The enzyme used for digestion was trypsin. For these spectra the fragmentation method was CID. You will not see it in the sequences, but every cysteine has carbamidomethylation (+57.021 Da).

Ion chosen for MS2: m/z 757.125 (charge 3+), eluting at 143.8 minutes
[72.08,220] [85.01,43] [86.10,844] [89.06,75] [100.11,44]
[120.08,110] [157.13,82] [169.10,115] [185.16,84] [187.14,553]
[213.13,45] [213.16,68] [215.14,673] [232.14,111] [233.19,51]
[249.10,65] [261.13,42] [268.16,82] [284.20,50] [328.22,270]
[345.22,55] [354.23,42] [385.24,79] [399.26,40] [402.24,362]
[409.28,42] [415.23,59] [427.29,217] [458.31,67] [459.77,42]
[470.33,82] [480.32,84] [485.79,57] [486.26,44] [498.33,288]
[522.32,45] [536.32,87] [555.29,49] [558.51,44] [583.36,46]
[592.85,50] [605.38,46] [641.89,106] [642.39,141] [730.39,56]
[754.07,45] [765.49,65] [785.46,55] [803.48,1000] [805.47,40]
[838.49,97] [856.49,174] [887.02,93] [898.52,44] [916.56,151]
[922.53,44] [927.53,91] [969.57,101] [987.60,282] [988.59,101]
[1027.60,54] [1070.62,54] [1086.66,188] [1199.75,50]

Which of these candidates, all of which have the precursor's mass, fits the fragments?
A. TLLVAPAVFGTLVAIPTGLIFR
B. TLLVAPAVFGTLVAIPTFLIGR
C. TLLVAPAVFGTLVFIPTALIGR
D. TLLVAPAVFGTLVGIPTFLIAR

TLLVAPAVFGTLVAIPTFLIGR, listed as B. The counts of b and y ions that match are 14 for A, 17 for B, 13 for C and 10 for D.

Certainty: confident
Assigned peaks: 803.48 -> y7+ | 86.10 -> immonium L/I | 215.14 -> b2+ | 187.14 -> a2+ | 402.24 -> y7++ | 498.33 -> b5+ | 987.60 -> y9+ | 328.22 -> b3+ | 72.08 -> immonium V | 427.29 -> b4+ | 1086.66 -> y10+ | 916.56 -> y8+ | 642.39 -> y12-NH3++ | 169.10 -> internal AP | 232.14 -> y2+ | 120.08 -> immonium F | 641.89 -> y12-H2O++ | 969.57 -> b10+ | 480.32 -> b5-H2O+ | 185.16 -> internal LV-CO | 268.16 -> internal VAP | 213.16 -> internal LV | 458.31 -> y4+ | 765.49 -> b8+ | 415.23 -> internal PAVF | 485.79 -> y9-NH3++ | 345.22 -> y3+ | 785.46 -> y7-H2O+ | 1070.62 -> b11+ | 1199.75 -> y11+ | 284.20 -> internal LVA | 605.38 -> y5+ | 409.28 -> b4-H2O+